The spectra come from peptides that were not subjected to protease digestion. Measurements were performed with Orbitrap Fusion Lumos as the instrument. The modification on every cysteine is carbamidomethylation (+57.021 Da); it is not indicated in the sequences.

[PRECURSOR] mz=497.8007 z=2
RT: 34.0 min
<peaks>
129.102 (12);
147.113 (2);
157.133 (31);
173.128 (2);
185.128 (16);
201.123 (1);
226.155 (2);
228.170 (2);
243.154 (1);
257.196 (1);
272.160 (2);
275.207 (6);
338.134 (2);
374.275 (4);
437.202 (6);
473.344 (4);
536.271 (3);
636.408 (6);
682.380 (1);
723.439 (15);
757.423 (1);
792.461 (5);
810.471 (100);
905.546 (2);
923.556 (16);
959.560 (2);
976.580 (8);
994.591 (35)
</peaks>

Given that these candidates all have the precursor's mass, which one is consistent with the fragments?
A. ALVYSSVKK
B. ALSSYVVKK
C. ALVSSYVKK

Candidate B: ALSSYVVKK. Per candidate, the matched b and y ions number 6 for A, 10 for B and 6 for C.

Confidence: 99%
Interpreted peaks:
129.102 y1-18
147.113 y1
157.133 a2
173.128 internal LS-28
185.128 b2
201.123 internal LS
228.170 internal VK
257.196 y2-18
272.160 b3
275.207 y2
338.134 internal SSY
374.275 y3
437.202 internal SSYV
473.344 y4
636.408 y5
723.439 y6
792.461 y7-18
810.471 y7
905.546 y8-18
923.556 y8
994.591 precursor